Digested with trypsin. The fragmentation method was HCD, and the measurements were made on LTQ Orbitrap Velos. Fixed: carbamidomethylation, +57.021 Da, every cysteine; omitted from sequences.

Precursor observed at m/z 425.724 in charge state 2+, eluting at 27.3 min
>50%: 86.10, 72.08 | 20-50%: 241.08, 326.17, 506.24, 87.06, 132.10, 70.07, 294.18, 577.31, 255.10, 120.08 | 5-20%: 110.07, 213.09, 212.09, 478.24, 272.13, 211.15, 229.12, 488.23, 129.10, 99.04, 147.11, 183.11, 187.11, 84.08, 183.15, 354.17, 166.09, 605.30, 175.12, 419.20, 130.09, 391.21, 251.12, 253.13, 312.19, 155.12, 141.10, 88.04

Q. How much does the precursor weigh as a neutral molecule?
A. Evaluating 2 × (m/z − 1.00728) gives 849.433 Da.

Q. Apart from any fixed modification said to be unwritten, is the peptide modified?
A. Modifications to report: none.

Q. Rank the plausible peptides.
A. DRFSVNL, good, 95%

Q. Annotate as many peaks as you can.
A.
- 132.10: y_1
- 272.13: b_2
- 419.20: b_3
- 506.24: b_4
- 605.30: b_5
- 229.12: y_2-NH3
- 255.10: b_2-NH3
- 488.23: b_4-H2O
- 88.04: a_1
- 391.21: a_3
- 478.24: a_4
- 577.31: a_5
- 72.08: imm. V
- 86.10: imm. L/I
- 87.06: imm. N
- 120.08: imm. F

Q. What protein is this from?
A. Alpha-crystallin B chain (Cryab, P23927), residues 73 to 79.

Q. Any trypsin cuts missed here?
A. 1 found, after R2.

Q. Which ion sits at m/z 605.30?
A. At m/z 605.30 the ion is b_5, which denotes the first 5 residues (DRFSV), charge 1+.